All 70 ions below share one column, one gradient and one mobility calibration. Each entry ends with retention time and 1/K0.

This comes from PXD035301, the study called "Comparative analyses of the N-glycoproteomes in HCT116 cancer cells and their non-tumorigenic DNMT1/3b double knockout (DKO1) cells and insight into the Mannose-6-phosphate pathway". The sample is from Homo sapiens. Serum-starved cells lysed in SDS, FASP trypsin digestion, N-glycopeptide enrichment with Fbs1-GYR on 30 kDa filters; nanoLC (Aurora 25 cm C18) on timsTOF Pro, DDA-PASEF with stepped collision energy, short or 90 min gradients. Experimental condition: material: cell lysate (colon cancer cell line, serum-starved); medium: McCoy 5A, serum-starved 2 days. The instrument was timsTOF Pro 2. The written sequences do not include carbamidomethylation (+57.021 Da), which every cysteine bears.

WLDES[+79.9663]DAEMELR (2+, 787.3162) RT 39.0 min; 1/K0 = 1.037
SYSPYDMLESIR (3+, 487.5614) RT 41.2 min; 1/K0 = 0.798
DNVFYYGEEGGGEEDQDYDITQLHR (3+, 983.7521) RT 35.7 min; 1/K0 = 1.019
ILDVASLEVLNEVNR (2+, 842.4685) RT 44.8 min; 1/K0 = 1.162
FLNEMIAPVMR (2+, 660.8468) RT 38.9 min; 1/K0 = 0.948
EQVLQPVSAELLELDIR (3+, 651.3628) RT 49.3 min; 1/K0 = 0.961
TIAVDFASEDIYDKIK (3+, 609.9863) RT 37.8 min; 1/K0 = 0.915
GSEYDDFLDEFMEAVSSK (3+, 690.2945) RT 51.9 min; 1/K0 = 0.920
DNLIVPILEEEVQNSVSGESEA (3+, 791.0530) RT 51.7 min; 1/K0 = 0.915
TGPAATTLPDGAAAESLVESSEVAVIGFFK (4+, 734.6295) RT 52.6 min; 1/K0 = 0.983
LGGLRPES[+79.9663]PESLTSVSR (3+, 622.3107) RT 28.8 min; 1/K0 = 0.859
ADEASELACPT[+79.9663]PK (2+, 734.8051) RT 20.3 min; 1/K0 = 1.020
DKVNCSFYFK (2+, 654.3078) RT 21.7 min; 1/K0 = 0.969
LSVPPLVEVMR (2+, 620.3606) RT 42.0 min; 1/K0 = 0.924
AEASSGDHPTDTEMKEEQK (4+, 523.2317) RT 6.1 min; 1/K0 = 0.842
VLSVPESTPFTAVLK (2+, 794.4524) RT 42.5 min; 1/K0 = 1.078
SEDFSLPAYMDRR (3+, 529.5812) RT 29.4 min; 1/K0 = 0.859
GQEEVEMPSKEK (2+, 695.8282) RT 10.1 min; 1/K0 = 0.986
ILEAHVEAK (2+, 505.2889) RT 10.8 min; 1/K0 = 0.904
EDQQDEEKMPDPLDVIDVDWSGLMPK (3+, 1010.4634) RT 51.5 min; 1/K0 = 1.072
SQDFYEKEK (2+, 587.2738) RT 7.7 min; 1/K0 = 0.914
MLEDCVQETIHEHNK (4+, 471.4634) RT 20.2 min; 1/K0 = 0.740
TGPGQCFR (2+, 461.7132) RT 9.2 min; 1/K0 = 0.789
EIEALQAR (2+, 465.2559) RT 26.4 min; 1/K0 = 0.816
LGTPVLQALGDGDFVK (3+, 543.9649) RT 43.0 min; 1/K0 = 0.840
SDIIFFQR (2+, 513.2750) RT 33.5 min; 1/K0 = 0.855
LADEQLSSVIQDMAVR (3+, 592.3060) RT 42.9 min; 1/K0 = 0.848
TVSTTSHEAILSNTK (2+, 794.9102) RT 13.1 min; 1/K0 = 1.072
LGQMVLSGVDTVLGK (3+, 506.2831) RT 41.2 min; 1/K0 = 0.842
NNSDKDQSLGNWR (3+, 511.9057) RT 13.3 min; 1/K0 = 0.769
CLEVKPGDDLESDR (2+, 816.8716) RT 16.9 min; 1/K0 = 1.096
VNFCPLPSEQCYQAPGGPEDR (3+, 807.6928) RT 32.6 min; 1/K0 = 0.933
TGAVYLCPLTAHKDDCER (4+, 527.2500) RT 21.0 min; 1/K0 = 0.840
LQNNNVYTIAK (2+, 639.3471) RT 18.1 min; 1/K0 = 0.986
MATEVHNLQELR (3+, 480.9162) RT 18.8 min; 1/K0 = 0.798
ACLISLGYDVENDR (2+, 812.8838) RT 35.5 min; 1/K0 = 1.067
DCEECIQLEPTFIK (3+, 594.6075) RT 38.7 min; 1/K0 = 0.840
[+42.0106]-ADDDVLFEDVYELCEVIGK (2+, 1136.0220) RT 53.4 min; 1/K0 = 1.326
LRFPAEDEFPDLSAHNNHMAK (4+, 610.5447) RT 29.4 min; 1/K0 = 0.893
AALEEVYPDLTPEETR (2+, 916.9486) RT 34.3 min; 1/K0 = 1.112
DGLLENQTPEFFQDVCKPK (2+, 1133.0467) RT 38.4 min; 1/K0 = 1.275
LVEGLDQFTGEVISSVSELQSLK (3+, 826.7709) RT 51.8 min; 1/K0 = 1.045
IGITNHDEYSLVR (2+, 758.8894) RT 24.1 min; 1/K0 = 1.068
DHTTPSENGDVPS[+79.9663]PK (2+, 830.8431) RT 26.9 min; 1/K0 = 1.081
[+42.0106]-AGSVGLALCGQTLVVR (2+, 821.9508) RT 45.5 min; 1/K0 = 1.148
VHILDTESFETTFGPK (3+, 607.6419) RT 36.0 min; 1/K0 = 0.906
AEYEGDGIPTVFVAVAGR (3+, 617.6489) RT 42.8 min; 1/K0 = 0.936
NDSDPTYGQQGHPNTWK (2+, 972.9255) RT 13.6 min; 1/K0 = 1.121
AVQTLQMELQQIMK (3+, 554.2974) RT 44.0 min; 1/K0 = 0.827
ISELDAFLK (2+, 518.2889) RT 36.0 min; 1/K0 = 0.867
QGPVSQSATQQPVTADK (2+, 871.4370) RT 13.8 min; 1/K0 = 1.077
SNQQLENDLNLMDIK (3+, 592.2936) RT 38.0 min; 1/K0 = 0.845
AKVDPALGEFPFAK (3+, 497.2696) RT 32.8 min; 1/K0 = 0.736
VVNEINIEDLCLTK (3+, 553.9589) RT 38.7 min; 1/K0 = 0.836
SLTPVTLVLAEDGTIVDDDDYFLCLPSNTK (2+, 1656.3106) RT 52.1 min; 1/K0 = 1.457
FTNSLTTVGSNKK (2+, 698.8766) RT 12.9 min; 1/K0 = 1.031
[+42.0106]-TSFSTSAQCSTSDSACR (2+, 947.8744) RT 20.8 min; 1/K0 = 1.190
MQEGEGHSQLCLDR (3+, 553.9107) RT 14.6 min; 1/K0 = 0.822
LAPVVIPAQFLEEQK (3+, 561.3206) RT 44.3 min; 1/K0 = 0.787
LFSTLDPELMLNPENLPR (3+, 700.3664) RT 50.1 min; 1/K0 = 0.984
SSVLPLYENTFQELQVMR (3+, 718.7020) RT 49.5 min; 1/K0 = 0.948
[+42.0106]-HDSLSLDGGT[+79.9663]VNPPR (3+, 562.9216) RT 21.7 min; 1/K0 = 0.789
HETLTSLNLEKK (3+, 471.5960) RT 15.0 min; 1/K0 = 0.802
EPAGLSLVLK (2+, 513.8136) RT 37.6 min; 1/K0 = 0.856
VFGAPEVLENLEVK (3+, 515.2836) RT 43.1 min; 1/K0 = 0.842
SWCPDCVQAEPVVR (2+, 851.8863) RT 28.1 min; 1/K0 = 1.055
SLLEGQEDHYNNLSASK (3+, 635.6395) RT 21.2 min; 1/K0 = 0.884
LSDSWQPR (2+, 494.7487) RT 17.1 min; 1/K0 = 0.834
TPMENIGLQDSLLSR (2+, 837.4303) RT 37.3 min; 1/K0 = 1.086
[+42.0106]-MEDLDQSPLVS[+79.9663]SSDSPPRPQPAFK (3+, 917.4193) RT 43.2 min; 1/K0 = 1.044